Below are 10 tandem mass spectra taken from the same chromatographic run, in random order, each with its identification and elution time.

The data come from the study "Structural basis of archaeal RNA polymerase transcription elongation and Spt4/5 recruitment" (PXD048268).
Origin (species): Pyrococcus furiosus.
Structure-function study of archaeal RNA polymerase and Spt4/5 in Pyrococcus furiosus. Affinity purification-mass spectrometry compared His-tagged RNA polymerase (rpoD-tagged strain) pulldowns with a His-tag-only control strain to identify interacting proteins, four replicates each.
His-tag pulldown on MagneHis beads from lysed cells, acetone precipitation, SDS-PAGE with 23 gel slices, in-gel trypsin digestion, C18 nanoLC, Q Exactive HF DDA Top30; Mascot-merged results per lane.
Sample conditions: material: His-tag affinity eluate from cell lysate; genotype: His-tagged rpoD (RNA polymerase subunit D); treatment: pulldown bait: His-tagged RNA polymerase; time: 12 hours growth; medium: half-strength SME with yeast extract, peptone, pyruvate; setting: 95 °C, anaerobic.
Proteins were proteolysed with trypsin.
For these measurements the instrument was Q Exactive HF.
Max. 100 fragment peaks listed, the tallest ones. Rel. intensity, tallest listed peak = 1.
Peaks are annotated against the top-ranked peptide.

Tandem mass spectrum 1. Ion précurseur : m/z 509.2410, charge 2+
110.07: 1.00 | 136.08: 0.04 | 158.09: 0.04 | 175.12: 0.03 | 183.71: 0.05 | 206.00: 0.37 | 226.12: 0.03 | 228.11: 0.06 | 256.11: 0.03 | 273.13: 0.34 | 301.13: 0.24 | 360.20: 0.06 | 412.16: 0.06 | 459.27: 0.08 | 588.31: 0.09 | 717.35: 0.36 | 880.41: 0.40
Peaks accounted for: y1 = 175.12 | y4 = 360.20 | y5 = 459.27 | y6 = 588.31 | y7 = 717.35 | y8 = 880.41 | b2 = 301.13 | y1-NH3 = 158.09 | b3-H2O = 412.16 | a2 = 273.13 | immonium H = 110.07 | immonium Y = 136.08
Interpretation: HYEEVGAGR
Certainty: secure
Retention time: 13.2 min

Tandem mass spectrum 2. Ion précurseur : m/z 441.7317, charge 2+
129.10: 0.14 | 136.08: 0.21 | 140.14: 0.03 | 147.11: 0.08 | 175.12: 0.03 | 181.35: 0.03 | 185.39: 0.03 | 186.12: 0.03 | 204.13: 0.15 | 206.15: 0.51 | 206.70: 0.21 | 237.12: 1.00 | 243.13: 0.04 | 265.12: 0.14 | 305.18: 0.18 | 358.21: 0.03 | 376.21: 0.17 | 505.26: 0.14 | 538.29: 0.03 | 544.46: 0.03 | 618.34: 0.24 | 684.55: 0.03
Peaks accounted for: y1 = 147.11 | y2 = 204.13 | y3 = 305.18 | y5 = 505.26 | y6 = 618.34 | b2 = 265.12 | y1-H2O = 129.10 | y2-H2O = 186.12 | y4-H2O = 358.21 | a2 = 237.12 | IE internal = 243.13 | immonium Y = 136.08
Interpretation: TYIEATGK
Certainty: secure
Retention time: 16.6 min

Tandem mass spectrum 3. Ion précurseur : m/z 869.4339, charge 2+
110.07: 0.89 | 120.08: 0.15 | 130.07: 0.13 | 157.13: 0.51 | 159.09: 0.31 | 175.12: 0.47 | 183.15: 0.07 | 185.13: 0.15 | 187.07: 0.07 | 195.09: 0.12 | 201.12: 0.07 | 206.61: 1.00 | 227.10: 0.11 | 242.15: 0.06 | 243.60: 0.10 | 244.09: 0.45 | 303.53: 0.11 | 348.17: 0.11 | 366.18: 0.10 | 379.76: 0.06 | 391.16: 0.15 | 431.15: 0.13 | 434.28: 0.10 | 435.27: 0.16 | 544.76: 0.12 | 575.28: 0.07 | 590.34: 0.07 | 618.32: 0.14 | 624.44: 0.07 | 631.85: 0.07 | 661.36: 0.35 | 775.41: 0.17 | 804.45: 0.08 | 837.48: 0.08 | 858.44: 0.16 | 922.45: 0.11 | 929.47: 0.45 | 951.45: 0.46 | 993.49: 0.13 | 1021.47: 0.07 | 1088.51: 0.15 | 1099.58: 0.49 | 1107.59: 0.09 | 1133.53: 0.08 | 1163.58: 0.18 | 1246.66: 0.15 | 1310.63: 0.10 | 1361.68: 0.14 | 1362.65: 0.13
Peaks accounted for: y1 = 175.12 | y3 = 435.27 | y5 = 661.36 | y6 = 775.41 | y7 = 922.45 | y8 = 993.49 | y10 = 1163.58 | y11 = 1310.63 | b2 = 185.13 | b5 = 575.28 | y7-CH4SO = 858.44 | y10-CH4SO = 1099.58 | y11-CH4SO = 1246.66 | y12-CH4SO = 1361.68 | a2 = 157.13 | GLA internal = 242.15 | QDF internal = 391.16 | immonium F = 120.08
Interpretation: AIQDFGLAM[Oxidation]NPEFLR
Certainty: secure
Retention time: 42.5 min

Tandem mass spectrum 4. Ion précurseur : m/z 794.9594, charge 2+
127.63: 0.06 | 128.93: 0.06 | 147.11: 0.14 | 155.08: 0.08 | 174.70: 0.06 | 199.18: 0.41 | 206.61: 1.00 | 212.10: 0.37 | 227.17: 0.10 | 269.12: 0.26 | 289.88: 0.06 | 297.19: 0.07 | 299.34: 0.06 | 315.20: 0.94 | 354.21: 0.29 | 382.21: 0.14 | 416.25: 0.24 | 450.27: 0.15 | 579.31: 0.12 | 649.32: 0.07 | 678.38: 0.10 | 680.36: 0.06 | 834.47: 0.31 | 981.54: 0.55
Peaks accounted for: y1 = 147.11 | y3 = 315.20 | y4 = 416.25 | y5 = 579.31 | y6 = 678.38 | y8 = 834.47 | y9 = 981.54 | b2 = 227.17 | y3-H2O = 297.19 | a2 = 199.18 | GP internal = 155.08 | PN internal = 212.10 | GPN internal = 269.12 | LGPN internal = 382.21
Interpretation: ILGPNIFGVVYTPAK
Certainty: secure
Retention time: 47.8 min

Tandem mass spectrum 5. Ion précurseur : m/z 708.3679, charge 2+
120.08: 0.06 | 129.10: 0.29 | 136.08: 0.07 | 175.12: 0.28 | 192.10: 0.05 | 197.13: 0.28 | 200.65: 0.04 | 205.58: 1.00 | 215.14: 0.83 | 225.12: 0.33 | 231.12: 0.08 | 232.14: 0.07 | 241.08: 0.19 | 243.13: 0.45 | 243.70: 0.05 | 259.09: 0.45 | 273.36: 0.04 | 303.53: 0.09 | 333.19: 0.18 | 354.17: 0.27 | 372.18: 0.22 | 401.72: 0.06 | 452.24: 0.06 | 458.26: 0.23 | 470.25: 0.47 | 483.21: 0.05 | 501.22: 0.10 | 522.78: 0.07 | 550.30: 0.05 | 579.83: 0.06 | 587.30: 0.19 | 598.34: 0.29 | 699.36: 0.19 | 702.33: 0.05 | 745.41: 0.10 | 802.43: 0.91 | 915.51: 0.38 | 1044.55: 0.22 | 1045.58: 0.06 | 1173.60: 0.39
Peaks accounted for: y1 = 175.12 | y2 = 232.14 | y3 = 333.19 | y4 = 470.25 | y5 = 598.34 | y6 = 745.41 | y7 = 802.43 | y7^2 = 401.72 | y8 = 915.51 | y8^2 = 458.26 | y9 = 1044.55 | y9^2 = 522.78 | y10 = 1173.60 | y10^2 = 587.30 | b2 = 243.13 | b3 = 372.18 | b4 = 501.22 | y4-H2O = 452.24 | b2-H2O = 225.12 | b3-H2O = 354.17 | b4-H2O = 483.21 | a2 = 215.14 | p-H2O^2 = 699.36 | EE-H2O internal = 241.08 | EE internal = 259.09 | immonium F = 120.08
Interpretation: ELEELGFKHTGR
Certainty: secure
Retention time: 22.8 min

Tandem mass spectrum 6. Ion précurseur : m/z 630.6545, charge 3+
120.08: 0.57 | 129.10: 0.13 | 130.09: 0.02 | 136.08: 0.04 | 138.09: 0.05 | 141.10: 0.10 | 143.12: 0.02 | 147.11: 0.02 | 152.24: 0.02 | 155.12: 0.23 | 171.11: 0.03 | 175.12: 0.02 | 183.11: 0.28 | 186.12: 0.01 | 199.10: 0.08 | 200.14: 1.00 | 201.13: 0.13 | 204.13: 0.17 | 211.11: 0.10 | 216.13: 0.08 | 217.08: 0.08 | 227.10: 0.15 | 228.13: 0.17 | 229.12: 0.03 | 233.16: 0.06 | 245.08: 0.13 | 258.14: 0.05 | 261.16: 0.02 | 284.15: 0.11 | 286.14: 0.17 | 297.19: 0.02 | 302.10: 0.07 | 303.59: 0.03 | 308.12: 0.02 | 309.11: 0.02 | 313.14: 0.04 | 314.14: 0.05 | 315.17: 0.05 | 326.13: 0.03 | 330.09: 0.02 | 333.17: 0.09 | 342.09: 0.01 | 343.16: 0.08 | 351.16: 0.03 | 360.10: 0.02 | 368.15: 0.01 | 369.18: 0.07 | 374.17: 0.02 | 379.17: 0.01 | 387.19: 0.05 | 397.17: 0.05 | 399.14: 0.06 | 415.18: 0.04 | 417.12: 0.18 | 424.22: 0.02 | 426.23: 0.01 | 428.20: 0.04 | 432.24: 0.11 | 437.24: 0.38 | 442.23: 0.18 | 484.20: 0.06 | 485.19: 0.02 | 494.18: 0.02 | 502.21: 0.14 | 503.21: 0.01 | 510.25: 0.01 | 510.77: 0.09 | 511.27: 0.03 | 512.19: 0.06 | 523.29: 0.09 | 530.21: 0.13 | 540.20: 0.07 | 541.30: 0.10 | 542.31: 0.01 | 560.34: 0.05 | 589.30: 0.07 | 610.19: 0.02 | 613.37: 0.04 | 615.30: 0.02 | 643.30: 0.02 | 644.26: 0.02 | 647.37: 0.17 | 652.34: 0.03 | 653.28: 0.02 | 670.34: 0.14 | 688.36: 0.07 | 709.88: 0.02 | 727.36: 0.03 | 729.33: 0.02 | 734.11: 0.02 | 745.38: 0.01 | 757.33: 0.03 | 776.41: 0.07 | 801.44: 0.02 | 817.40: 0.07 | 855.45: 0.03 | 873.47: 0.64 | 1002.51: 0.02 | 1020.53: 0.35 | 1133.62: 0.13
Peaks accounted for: y1 = 147.11 | y2 = 204.13 | y3 = 333.17 | y4 = 432.24 | y5 = 560.34 | y6 = 647.37 | y7 = 776.41 | y8 = 873.47 | y8^2 = 437.24 | y9 = 1020.53 | y9^2 = 510.77 | y10 = 1133.62 | y13^2 = 709.88 | b2 = 228.13 | b3 = 343.16 | b7 = 757.33 | y1-H2O = 129.10 | y1-NH3 = 130.09 | y2-H2O = 186.12 | y8-H2O = 855.45 | y9-H2O = 1002.51 | b2-NH3 = 211.11 | b3-NH3 = 326.13 | a2 = 200.14 | a3 = 315.17 | GL-CO internal = 143.12 | GL internal = 171.11 | SK internal = 216.13 | ES internal = 217.08 | PE internal = 227.10 | LD internal = 229.12 | IF-CO internal = 233.16 | DE internal = 245.08 | IF internal = 261.16 | DGL internal = 286.14 | EDG internal = 302.10 | PES internal = 314.14 | DED-H2O internal = 342.09 | DED internal = 360.10 | FPE internal = 374.17 | EDGL internal = 415.18 | DEDG internal = 417.12 | PESK internal = 442.23 | PESKV internal = 541.30 | PESKVE internal = 670.34 | immonium F = 120.08
Interpretation: NLDEDGLIFPESKVEGK
Certainty: secure
Retention time: 35.2 min

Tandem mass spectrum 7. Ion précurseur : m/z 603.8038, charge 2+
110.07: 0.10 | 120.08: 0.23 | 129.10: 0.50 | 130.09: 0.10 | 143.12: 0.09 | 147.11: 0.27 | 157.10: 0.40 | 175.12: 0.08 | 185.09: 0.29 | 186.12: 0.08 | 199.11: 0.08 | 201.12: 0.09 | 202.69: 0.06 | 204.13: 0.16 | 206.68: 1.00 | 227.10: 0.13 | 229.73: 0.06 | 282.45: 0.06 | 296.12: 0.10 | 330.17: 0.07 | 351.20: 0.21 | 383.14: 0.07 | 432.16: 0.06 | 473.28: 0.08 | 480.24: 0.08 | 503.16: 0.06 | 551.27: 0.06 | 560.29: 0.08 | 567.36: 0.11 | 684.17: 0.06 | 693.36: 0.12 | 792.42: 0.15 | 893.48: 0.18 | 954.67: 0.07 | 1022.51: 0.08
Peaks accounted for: y1 = 147.11 | y2 = 204.13 | y3 = 351.20 | y4 = 480.24 | y6 = 693.36 | y7 = 792.42 | y8 = 893.48 | y9 = 1022.51 | y10^2 = 560.29 | b2 = 185.09 | y1-H2O = 129.10 | y1-NH3 = 130.09 | y2-H2O = 186.12 | y10-H2O^2 = 551.27 | b3-H2O = 296.12 | a2 = 157.10 | PE-CO internal = 199.11 | TV internal = 201.12 | PE internal = 227.10 | ETV internal = 330.17 | immonium F = 120.08
Interpretation: SPETVNVEFGK
Certainty: secure
Retention time: 27.0 min

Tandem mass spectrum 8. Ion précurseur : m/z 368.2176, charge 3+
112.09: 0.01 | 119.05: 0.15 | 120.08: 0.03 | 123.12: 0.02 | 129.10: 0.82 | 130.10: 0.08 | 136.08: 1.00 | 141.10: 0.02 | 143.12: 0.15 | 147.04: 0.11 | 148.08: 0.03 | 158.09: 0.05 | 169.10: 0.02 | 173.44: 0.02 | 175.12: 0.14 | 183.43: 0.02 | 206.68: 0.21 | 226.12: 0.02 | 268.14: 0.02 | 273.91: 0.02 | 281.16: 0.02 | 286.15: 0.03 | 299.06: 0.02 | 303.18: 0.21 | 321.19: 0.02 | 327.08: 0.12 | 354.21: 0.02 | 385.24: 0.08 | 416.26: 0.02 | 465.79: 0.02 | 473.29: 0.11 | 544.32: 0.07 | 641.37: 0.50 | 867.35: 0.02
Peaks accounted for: y1 = 175.12 | y3 = 303.18 | y4 = 416.26 | y5 = 473.29 | y6 = 544.32 | y7 = 641.37 | y7^2 = 321.19 | y8^2 = 385.24 | y1-NH3 = 158.09 | y3-NH3 = 286.15 | PA-CO internal = 141.10 | PA internal = 169.10 | PAG internal = 226.12 | KPAG internal = 354.21 | immonium R-NH3 = 112.09 | immonium Y = 136.08
Interpretation: YGIKPAGLGAR
Certainty: secure
Retention time: 22.4 min

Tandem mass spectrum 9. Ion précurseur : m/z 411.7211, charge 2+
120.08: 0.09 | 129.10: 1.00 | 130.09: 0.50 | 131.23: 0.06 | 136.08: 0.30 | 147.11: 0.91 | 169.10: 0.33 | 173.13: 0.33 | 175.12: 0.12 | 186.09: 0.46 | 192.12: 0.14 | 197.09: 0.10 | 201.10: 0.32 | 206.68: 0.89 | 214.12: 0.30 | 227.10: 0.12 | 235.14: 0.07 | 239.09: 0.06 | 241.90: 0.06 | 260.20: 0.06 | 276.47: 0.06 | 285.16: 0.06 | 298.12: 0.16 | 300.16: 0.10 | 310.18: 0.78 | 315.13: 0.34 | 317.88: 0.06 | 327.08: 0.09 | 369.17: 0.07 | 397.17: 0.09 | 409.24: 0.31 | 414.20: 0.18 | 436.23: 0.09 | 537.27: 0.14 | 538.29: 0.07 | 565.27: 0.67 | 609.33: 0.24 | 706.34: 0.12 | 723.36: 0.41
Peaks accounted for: y1 = 147.11 | y2 = 310.18 | y3 = 409.24 | y4 = 538.29 | y5 = 609.33 | y6 = 723.36 | b2 = 214.12 | b3 = 285.16 | b4 = 414.20 | y1-H2O = 129.10 | y1-NH3 = 130.09 | y6-NH3 = 706.34 | b2-NH3 = 197.09 | b4-NH3 = 397.17 | AEV internal = 300.16 | NAE internal = 315.13 | immonium Y = 136.08
Interpretation: VNAEVYK
Certainty: secure
Retention time: 16.3 min

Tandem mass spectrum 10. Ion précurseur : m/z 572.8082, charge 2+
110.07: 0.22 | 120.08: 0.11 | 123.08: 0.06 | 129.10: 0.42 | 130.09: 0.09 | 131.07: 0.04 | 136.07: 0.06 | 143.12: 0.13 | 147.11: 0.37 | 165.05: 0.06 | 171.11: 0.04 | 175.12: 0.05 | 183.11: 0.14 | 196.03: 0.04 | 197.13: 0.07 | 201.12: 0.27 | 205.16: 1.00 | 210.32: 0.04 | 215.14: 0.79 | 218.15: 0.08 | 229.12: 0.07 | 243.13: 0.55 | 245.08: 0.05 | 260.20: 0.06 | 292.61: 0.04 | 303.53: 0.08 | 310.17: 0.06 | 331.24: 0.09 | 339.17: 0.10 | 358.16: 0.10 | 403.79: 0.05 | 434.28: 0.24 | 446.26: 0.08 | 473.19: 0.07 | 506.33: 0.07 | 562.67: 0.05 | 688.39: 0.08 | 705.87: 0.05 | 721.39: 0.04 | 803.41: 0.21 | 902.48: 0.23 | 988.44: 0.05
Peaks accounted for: y1 = 147.11 | y2 = 218.15 | y3 = 331.24 | y4 = 446.26 | y6 = 688.39 | y7 = 803.41 | y8 = 902.48 | b2 = 243.13 | y1-H2O = 129.10 | y1-NH3 = 130.09 | y2-NH3 = 201.12 | a2 = 215.14 | EV internal = 229.12 | ED internal = 245.08 | DLE internal = 358.16 | DLED internal = 473.19
Interpretation: LEVDLEDLAK
Certainty: secure
Retention time: 39.2 min